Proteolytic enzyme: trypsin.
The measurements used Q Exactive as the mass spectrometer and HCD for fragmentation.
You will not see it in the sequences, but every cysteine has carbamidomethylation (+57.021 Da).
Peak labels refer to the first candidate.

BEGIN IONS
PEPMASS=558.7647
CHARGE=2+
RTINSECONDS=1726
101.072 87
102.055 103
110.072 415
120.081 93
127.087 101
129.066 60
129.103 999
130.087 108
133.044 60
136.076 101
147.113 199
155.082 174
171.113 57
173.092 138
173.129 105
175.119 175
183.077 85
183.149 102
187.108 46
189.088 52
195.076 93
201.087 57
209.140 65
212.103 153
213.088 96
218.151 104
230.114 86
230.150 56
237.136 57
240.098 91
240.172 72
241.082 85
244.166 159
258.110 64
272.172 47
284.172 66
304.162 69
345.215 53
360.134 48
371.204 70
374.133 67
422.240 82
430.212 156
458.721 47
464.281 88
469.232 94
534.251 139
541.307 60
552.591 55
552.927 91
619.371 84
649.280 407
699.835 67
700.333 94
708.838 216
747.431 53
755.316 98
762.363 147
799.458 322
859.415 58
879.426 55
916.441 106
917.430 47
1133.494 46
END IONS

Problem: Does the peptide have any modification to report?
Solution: Nope.

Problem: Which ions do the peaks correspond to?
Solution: 175.12 y1, 304.16 y2, 534.25 y4, 649.28 y5, 762.36 y6, 859.42 y7, 430.21 y7 2+, 916.44 y8, 458.72 y8 2+, 201.09 b2, 258.11 b3, 183.08 b2-H2O, 240.10 b3-H2O, 102.06 a1, 173.09 a2, 230.11 a3

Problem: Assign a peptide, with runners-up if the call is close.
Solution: EAGPIDTEER
How sure: 0.99

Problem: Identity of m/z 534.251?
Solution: m/z 534.251 is assigned as y4, that is, the last 4 residues (TEER), charge 1+.